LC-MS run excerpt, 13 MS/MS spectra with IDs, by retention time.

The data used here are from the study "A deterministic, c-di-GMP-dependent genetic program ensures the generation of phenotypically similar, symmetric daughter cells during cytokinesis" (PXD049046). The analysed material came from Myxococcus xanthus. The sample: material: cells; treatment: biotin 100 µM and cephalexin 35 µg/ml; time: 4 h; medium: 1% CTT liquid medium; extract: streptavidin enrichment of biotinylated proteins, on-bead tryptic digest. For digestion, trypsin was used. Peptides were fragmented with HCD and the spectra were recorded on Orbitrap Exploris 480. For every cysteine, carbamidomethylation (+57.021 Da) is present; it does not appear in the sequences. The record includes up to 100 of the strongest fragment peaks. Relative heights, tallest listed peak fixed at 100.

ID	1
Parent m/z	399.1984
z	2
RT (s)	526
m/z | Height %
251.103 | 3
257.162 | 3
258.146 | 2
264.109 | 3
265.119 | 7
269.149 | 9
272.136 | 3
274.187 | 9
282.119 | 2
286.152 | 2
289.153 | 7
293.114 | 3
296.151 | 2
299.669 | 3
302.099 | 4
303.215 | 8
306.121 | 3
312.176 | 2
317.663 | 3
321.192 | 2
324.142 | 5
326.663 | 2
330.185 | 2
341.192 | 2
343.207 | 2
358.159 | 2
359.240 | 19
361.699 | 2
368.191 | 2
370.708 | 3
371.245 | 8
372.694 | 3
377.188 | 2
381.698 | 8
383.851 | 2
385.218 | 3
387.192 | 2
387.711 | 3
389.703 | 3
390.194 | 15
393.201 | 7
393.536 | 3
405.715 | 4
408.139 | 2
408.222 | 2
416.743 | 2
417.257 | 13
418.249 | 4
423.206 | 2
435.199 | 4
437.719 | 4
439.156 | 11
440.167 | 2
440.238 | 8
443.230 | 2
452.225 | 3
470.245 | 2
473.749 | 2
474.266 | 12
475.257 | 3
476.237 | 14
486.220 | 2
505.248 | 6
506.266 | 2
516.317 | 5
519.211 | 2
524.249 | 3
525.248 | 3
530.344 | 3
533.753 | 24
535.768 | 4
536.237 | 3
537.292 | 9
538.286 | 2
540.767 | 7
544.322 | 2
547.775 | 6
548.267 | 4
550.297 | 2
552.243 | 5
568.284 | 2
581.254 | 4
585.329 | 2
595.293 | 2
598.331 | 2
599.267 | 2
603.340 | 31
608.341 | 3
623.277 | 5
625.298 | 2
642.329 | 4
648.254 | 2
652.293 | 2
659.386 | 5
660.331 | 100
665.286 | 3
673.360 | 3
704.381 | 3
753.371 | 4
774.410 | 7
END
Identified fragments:
  359.240 y3 +LAR
  474.266 y4 +D
  660.331 y6 +GE
  439.156 b4
  552.243 b5 +L
  623.277 b6 +A
  306.121 b3-H2O
  524.249 a5
  390.194 p-H2O²⁺
  302.099 internal GED
  358.159 internal EDL
Match: HGEDLAR
Assignment confidence: very likely
Modified residues: none; Molecular formula: C32H52N12O12; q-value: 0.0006
Likely co-fragmented peptide: KYEDEINKR/3 at m/z 398.88, with y2 303.215, y3 417.257, y4 530.344, b4 536.237, y5 659.386, y6 774.410

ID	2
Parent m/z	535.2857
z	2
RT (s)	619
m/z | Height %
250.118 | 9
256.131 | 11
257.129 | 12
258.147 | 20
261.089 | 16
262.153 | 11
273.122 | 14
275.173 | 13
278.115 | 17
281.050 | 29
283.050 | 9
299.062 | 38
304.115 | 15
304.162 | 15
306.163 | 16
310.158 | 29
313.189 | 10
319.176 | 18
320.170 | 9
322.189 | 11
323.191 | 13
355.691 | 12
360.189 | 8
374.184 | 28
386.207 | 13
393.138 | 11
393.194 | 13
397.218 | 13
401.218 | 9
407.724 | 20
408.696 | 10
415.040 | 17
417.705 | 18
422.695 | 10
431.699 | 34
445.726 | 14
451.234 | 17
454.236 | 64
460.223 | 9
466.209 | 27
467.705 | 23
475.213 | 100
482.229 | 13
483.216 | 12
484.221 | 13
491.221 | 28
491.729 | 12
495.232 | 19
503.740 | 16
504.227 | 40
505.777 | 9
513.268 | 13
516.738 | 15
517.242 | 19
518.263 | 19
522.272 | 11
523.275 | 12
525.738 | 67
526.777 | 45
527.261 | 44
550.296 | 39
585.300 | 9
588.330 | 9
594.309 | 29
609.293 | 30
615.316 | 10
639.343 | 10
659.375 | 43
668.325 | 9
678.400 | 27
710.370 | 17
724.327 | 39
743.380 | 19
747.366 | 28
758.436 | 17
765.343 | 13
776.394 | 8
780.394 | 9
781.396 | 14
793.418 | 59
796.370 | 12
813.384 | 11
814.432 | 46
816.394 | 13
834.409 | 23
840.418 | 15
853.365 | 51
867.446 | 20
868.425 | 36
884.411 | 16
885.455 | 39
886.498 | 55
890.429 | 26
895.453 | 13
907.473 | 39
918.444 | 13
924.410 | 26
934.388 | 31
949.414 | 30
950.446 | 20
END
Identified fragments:
  304.162 y2 +ER
  401.218 y3 +P
  585.300 y5 +SP
  743.380 y7 +SA
  885.455 y9 +AA
  895.453 b10
  867.446 y9-H2O
  868.425 y9-NH3
  526.777 p-NH3²⁺
Match: AIAASASPPER
Assignment confidence: very likely
Modified residues: none; Molecular formula: C45H76N14O16; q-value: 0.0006

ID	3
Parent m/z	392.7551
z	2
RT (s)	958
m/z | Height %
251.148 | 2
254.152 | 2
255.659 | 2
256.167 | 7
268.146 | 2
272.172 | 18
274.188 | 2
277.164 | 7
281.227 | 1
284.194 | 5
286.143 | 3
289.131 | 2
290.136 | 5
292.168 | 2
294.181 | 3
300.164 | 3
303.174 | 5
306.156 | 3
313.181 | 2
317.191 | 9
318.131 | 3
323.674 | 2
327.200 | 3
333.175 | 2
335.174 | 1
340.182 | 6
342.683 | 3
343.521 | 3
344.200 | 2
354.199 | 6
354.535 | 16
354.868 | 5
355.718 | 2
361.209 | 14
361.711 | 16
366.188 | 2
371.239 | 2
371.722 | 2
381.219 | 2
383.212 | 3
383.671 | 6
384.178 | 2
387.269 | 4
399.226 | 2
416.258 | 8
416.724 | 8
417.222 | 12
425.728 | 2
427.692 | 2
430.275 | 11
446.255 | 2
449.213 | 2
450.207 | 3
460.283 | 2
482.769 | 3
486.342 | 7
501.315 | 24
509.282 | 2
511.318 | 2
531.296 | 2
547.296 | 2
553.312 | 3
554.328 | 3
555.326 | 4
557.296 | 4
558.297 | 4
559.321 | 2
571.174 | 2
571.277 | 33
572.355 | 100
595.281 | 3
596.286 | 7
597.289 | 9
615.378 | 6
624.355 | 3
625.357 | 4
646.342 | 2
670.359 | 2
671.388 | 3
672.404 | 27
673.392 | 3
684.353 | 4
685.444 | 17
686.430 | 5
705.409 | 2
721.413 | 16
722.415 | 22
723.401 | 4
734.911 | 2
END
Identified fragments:
  317.191 y3 +AAR
  430.275 y4 +L
  501.315 y5 +A
  572.355 y6 +A
  685.444 y7 +L
  284.194 b3 +VLA
  300.164 y3-NH3
  555.326 y6-NH3
  256.167 internal LAA
  327.200 internal AALA
Match: VLAALAAR
Assignment confidence: near certain
Modified residues: none; Molecular formula: C35H65N11O9; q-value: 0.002

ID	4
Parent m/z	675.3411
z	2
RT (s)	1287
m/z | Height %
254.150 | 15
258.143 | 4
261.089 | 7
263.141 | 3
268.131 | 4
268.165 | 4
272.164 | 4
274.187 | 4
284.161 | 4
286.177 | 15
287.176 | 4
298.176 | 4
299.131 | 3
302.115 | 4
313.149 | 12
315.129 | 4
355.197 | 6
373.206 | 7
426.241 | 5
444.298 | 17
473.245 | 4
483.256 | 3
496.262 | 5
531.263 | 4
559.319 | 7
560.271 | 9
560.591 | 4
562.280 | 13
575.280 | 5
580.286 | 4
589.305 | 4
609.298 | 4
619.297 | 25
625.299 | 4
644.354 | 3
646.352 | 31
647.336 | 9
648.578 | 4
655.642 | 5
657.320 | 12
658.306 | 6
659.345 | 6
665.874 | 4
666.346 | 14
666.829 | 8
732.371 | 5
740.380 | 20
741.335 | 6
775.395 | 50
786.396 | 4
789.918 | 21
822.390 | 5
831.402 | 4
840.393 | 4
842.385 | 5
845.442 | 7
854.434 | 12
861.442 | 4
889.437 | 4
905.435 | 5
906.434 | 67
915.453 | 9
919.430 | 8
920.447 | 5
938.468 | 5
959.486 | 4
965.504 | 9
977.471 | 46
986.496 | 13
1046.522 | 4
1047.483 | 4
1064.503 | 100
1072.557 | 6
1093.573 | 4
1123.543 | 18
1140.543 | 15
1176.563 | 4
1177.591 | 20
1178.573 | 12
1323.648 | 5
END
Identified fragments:
  274.187 y2 +VR
  559.319 y5 +DGI
  646.352 y6 +S
  775.395 y7 +E
  906.434 y8 +M
  977.471 y9 +A
  1064.503 y10 +S
  1177.591 y11 +L
  286.177 b3 +TAL
  373.206 b4 +S
  575.280 b6 +AM
  1047.483 y10-NH3
  580.286 y11-H2O²⁺
  268.165 b3-H2O
  355.197 b4-H2O
  666.829 p-NH3²⁺
  261.089 internal ME
Match: TALSAMESDGIVR
Assignment confidence: near certain
Modified residues: none; Molecular formula: C55H96N16O21S; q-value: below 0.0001

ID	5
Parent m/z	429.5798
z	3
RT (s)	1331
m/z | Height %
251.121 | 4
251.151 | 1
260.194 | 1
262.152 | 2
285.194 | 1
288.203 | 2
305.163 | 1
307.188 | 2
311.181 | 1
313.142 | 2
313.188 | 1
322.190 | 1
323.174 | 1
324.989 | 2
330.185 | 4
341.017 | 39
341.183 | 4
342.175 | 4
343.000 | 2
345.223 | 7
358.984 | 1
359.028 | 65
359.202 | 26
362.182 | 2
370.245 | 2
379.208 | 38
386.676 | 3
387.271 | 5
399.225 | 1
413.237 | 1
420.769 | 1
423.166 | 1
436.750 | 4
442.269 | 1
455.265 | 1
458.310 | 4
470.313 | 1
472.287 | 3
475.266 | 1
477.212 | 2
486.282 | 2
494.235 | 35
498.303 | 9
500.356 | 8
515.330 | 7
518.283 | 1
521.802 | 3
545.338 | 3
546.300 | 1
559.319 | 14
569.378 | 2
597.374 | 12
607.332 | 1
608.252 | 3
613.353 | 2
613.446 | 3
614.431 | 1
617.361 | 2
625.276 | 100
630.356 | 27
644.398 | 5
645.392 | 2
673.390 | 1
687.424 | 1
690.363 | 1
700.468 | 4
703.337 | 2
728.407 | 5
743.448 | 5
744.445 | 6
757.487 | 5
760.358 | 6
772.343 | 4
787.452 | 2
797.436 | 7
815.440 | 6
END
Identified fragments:
  262.152 y2 +SR
  359.202 y3 +P
  472.287 y4 +L
  559.319 y5 +S
  690.363 y6 +M
  498.303 b4
  597.374 b5 +V
  728.407 b6 +M
  815.440 b7 +S
  342.175 y3-NH3
  455.265 y4-NH3
  797.436 b7-H2O
  399.225 b7-H2O²⁺
  569.378 a5
  787.452 a7
Match: LRVEVMSLPSR
Assignment confidence: near certain
Modified residues: none; Molecular formula: C55H99N17O16S; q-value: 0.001
Likely co-fragmented peptide: LIDGLGIR/2 at m/z 428.77, with y2 288.203, y3 345.223, y4 458.310, y5 515.330, y6 630.356

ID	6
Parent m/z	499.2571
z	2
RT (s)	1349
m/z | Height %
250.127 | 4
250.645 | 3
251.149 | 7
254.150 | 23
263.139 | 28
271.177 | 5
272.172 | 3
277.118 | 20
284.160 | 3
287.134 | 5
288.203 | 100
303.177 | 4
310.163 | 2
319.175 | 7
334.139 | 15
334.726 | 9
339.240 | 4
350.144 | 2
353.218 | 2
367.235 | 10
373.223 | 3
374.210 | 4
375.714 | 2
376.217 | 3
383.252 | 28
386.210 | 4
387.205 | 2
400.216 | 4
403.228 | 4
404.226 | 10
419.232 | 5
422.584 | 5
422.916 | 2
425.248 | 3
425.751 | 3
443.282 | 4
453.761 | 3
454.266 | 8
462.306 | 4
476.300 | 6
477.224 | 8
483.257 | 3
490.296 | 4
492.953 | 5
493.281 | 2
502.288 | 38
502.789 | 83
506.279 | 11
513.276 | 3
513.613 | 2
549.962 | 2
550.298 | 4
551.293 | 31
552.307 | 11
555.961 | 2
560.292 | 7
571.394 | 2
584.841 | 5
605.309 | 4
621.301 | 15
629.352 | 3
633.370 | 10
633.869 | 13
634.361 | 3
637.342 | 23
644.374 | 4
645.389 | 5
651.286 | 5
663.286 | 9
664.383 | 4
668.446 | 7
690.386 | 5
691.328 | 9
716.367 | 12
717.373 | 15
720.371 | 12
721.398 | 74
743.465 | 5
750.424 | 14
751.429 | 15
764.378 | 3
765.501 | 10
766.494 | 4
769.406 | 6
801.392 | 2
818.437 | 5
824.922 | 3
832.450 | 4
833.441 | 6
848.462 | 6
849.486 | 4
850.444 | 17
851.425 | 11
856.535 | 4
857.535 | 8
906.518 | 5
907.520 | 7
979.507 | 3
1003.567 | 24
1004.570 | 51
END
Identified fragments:
  303.177 y3 +GAR
  404.226 y4 +T
  551.293 y5 +F
  664.383 y6 +L
  721.398 y7 +G
  850.444 y8 +E
  277.118 b2 +FE
  334.139 b3 +G
  386.210 y4-H2O
Match: FEGLFTGAR
Assignment confidence: near certain
Modified residues: none; Molecular formula: C46H68N12O13; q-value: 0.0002
Likely co-fragmented peptide: KVYVPGVLHPDLR/3 at m/z 498.29, with y2 288.203, y3 403.228, y5 637.342, b6 644.374, y6 750.424, y8 906.518, y9 1003.567

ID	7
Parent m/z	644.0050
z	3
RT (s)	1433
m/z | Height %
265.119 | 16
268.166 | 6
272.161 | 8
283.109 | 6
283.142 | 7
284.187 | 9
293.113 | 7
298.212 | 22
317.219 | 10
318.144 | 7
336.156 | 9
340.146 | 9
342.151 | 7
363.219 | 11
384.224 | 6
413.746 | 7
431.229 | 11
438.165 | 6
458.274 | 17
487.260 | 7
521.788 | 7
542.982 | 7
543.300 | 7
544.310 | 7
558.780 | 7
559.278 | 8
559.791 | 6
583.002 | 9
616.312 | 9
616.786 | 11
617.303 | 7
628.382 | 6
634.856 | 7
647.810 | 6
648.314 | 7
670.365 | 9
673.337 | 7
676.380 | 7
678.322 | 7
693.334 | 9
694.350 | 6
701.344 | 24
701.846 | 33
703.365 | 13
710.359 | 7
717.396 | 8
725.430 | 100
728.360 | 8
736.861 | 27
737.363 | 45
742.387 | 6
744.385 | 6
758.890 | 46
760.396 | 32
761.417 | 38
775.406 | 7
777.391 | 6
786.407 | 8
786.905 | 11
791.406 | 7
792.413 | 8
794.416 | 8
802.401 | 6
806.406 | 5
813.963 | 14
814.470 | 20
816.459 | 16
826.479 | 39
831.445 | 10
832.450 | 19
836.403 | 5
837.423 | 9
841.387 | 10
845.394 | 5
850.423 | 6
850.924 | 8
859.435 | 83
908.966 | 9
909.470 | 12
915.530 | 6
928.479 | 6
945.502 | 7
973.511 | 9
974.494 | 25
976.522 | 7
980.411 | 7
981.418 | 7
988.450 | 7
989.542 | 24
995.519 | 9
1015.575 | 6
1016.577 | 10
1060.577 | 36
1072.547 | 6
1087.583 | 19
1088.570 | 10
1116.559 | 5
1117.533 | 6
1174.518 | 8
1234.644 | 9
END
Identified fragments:
  703.365 y7
  760.396 y8 +G
  974.494 y10 +DV
  1087.583 y11 +L
  1234.644 y12 +F
  710.359 y14²⁺ +AN
  758.890 y15²⁺ +P
  802.401 y16²⁺ +S
  859.435 y18²⁺ +GG
  908.966 y19²⁺ +V
  742.387 y8-H2O
  701.846 y14-NH3²⁺
  850.423 y18-H2O²⁺
  850.924 y18-NH3²⁺
  283.142 internal PAN
  909.470 y19²⁺ M+1
Match: LVGGSPANFLDVGGGANKEK
Assignment confidence: near certain
Modified residues: none; Molecular formula: C84H136N24O28; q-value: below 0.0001

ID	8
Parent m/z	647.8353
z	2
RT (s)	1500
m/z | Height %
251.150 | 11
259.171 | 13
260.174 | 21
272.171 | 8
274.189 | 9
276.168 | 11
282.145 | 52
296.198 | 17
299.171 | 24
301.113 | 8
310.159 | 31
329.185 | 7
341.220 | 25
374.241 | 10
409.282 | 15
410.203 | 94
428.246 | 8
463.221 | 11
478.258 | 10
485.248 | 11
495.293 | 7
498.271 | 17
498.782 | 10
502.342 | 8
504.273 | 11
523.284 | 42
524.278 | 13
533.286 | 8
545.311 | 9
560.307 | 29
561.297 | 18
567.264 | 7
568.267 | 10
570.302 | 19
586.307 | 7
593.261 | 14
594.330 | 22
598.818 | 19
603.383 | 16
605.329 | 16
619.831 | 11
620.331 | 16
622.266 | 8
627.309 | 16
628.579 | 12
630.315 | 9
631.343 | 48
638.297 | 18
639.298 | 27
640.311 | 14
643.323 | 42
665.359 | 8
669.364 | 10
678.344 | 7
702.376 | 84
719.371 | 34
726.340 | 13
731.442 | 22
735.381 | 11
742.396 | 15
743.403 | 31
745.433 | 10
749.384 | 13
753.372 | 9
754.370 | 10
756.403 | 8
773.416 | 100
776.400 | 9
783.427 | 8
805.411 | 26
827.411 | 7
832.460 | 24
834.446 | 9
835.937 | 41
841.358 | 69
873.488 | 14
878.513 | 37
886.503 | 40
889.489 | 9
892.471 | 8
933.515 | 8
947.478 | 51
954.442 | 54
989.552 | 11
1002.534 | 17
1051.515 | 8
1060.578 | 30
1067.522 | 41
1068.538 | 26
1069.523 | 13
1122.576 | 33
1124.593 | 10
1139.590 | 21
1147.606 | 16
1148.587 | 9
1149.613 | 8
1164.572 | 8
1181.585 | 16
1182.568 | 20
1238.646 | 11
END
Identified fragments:
  274.189 y2 +VR
  504.273 y4 +TE
  605.329 y5 +T
  719.371 y6 +N
  832.460 y7 +L
  947.478 y8 +D
  1060.578 y9 +L
  1147.606 y10 +S
  463.221 b4
Match: FSLDLNTTEVR
Assignment confidence: very likely
Modified residues: none; Molecular formula: C56H91N15O20; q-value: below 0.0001
Likely co-fragmented peptide: VLKDEGYIGEFVVHEQTVQNKR/4 at m/z 647.85, with y6 745.433, b7 805.411, y8 1002.534, y9 1139.590

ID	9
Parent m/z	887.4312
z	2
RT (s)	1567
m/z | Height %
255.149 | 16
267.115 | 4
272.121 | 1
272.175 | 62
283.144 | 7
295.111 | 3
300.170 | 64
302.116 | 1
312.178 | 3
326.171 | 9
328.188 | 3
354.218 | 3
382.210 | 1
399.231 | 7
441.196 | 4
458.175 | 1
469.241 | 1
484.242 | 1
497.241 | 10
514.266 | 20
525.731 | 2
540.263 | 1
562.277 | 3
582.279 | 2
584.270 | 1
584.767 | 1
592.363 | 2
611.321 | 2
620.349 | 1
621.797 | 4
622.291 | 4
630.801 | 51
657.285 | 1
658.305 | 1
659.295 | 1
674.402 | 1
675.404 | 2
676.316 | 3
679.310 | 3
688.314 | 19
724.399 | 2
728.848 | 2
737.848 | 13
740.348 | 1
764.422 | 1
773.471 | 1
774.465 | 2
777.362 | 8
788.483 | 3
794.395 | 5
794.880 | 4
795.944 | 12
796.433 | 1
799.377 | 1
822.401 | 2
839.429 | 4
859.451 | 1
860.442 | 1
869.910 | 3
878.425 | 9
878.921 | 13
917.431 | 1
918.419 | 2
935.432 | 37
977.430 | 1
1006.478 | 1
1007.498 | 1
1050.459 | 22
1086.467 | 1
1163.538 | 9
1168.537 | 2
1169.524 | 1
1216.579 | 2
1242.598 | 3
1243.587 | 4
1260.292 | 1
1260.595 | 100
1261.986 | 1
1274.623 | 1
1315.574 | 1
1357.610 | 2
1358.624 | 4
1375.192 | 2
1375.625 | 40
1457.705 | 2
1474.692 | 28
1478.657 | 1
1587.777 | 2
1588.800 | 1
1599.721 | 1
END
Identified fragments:
  312.178 y2 +HR
  562.277 y4 +YS
  676.316 y5 +N
  777.362 y6 +T
  935.432 y8 +GT
  1050.459 y9 +D
  525.731 y9²⁺
  1163.538 y10 +L
  582.279 y10²⁺
  1260.595 y11 +P
  630.801 y11²⁺
  1375.625 y12 +D
  688.314 y12²⁺
  1474.692 y13 +V
  737.848 y13²⁺
  1587.777 y14 +L
  794.395 y14²⁺
  300.170 b2 +WL
  514.266 b4 +VD
  611.321 b5 +P
  724.399 b6 +L
  839.429 b7 +D
  658.305 y5-H2O
  659.295 y5-NH3
  917.431 y8-H2O
  621.797 y11-H2O²⁺
  622.291 y11-NH3²⁺
  1357.610 y12-H2O
  679.310 y12-H2O²⁺
  728.848 y13-H2O²⁺
  1358.624 b12-NH3
  272.175 a2
  878.921 p-NH3²⁺
  326.171 internal DPL
  328.188 internal LVD
  441.196 internal DPLD
  484.242 internal PLDGT
Match: WLVDPLDGTTNYSHR
Assignment confidence: near certain
Modified residues: none; Molecular formula: C79H116N22O25; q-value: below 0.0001

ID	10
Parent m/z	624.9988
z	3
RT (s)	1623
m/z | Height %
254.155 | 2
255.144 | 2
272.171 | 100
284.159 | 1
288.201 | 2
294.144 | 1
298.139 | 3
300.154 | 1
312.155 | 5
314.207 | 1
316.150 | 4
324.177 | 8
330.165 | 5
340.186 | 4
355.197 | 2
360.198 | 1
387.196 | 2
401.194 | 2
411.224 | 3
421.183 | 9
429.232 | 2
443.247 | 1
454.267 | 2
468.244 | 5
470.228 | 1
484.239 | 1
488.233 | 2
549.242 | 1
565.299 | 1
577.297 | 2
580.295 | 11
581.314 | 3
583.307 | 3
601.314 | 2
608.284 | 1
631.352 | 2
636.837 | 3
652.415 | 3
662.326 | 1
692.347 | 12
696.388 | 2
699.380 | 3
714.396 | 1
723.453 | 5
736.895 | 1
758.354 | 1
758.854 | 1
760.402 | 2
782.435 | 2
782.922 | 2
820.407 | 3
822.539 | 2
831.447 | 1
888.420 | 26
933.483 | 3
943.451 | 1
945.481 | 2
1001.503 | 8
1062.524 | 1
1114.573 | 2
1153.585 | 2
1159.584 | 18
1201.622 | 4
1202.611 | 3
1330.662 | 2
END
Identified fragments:
  272.171 y2 +PR
  387.196 y3 +D
  692.347 y6 +PHA
  820.407 y7 +Q
  933.483 y8 +L
  1062.524 y9 +E
  1159.584 y10 +P
  580.295 y10²⁺
  636.837 y11²⁺ +L
  736.895 y13²⁺ +SL
  488.233 b5
  601.314 b6 +L
  714.396 b7 +L
  255.144 y2-NH3
  470.228 b5-H2O
  583.307 b6-H2O
  696.388 b7-H2O
  699.380 b13-H2O²⁺
  298.139 internal VES-H2O
  300.154 internal AVE
  312.155 internal ESL-H2O
  314.207 internal SLL
  316.150 internal VES
  330.165 internal ESL
  340.186 internal LPE
  421.183 internal PHAD
  429.232 internal VESL
  443.247 internal ESLL
  468.244 internal PELQ
  565.299 internal PELQP
Match: TAVESLLPELQPHADPR
Assignment confidence: near certain
Modified residues: none; Molecular formula: C82H133N23O27; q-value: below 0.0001

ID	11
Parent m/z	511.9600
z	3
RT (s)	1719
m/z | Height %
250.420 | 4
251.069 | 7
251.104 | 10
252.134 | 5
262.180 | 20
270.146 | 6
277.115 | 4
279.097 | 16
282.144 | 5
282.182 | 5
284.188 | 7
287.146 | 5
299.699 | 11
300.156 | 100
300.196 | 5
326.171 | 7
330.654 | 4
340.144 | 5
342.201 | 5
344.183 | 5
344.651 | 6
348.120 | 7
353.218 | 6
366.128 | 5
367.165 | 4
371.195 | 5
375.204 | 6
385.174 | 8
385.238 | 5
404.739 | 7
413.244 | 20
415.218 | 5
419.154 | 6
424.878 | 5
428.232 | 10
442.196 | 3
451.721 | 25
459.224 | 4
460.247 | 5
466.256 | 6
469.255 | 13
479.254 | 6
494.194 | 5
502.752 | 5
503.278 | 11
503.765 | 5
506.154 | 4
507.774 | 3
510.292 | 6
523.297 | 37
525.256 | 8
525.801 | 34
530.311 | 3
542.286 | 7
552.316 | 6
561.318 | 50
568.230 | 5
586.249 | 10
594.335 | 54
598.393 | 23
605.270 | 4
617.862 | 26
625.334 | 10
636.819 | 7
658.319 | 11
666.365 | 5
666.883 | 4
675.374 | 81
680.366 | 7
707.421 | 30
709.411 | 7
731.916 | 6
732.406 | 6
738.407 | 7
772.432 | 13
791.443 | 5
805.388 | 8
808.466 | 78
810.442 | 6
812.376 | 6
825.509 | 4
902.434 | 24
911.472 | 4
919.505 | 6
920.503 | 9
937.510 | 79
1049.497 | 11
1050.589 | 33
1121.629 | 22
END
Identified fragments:
  523.297 y4
  594.335 y5 +A
  707.421 y6 +L
  808.466 y7 +T
  404.739 y7²⁺
  937.510 y8 +E
  469.255 y8²⁺
  1050.589 y9 +L
  525.801 y9²⁺
  1121.629 y10 +A
  561.318 y10²⁺
  617.862 y11²⁺ +L
  675.374 y12²⁺ +D
  731.916 y13²⁺ +I
  300.156 b3 +AID
  413.244 b4 +L
  791.443 y7-NH3
  919.505 y8-H2O
  552.316 y10-H2O²⁺
  666.365 y12-H2O²⁺
  282.144 b3-H2O
  326.171 internal LET-H2O
  342.201 internal IDL
  344.183 internal LET
  415.218 internal ALET
Match: AIDLALETLAGYRK
Assignment confidence: near certain
Modified residues: none; Molecular formula: C69H116N18O21; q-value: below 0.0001
Likely co-fragmented peptide: FVQIFPFTEHSGK/3 at m/z 512.93, with b3 375.204, y6 658.319, b6 732.406, y7 805.388, y8 902.434, y9 1049.497

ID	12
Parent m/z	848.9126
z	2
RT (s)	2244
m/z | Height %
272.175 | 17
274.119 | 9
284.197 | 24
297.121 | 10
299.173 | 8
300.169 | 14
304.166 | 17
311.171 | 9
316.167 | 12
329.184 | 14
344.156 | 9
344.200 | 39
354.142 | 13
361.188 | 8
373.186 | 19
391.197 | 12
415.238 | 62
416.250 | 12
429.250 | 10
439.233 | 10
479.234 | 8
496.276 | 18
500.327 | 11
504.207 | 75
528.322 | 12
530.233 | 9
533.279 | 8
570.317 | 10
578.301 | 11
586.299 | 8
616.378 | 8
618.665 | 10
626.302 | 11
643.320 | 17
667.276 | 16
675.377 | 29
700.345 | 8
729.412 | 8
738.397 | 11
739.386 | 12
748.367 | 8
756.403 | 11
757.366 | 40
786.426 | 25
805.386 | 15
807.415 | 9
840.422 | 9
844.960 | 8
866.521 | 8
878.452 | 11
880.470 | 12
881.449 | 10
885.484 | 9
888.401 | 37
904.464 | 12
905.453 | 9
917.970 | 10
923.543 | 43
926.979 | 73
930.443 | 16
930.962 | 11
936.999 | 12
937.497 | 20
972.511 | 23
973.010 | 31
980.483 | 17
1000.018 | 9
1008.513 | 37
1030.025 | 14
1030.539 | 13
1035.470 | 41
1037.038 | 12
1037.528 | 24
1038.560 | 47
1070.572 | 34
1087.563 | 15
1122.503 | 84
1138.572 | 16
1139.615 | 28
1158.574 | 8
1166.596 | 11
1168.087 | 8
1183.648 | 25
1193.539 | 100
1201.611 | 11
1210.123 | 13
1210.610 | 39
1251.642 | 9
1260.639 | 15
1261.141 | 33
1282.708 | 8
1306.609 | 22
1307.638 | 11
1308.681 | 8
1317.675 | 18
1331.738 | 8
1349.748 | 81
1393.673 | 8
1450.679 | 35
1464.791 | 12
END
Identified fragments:
  586.299 y4
  700.345 y5 +N
  757.366 y6 +G
  888.401 y7 +M
  1035.470 y8 +F
  1122.503 y9 +S
  1193.539 y10 +A
  1306.609 y11 +I
  1393.673 y12 +S
  1450.679 y13 +G
  304.166 b3 +VFG
  391.197 b4 +S
  373.186 b4-H2O
  329.184 internal GSIA
Match: VFGSIASFMGNTFYR
Assignment confidence: near certain
Modified residues: none; Molecular formula: C79H113N19O21S; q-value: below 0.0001

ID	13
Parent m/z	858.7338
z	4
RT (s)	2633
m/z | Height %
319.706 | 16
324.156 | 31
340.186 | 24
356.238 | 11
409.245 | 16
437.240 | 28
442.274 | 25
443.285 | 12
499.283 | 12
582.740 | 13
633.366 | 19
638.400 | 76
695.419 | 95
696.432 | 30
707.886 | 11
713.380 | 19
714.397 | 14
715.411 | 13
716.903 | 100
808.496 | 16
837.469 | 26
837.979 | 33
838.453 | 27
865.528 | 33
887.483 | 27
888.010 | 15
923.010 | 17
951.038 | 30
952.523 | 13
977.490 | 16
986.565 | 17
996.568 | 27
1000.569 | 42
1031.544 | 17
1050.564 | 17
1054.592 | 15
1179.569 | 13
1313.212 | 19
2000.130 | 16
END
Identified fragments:
  638.400 y6
  319.706 y6²⁺
  695.419 y7 +G
  808.496 y8 +I
  865.528 y9 +G
  996.568 y10 +M
  716.903 y14²⁺
  442.274 b4
  499.283 b5 +G
  837.469 b16²⁺
  951.038 b19²⁺ +VAG
  2000.130 b20 +V
  1000.569 b20²⁺
  324.156 internal PPE
  340.186 internal PEI
  437.240 internal PPEI
Match: AKELGVKPLGYFIDAAVAGVPPEIMGIGPVPAVR
Assignment confidence: very likely
Modified residues: none; Molecular formula: C160H259N39O42S; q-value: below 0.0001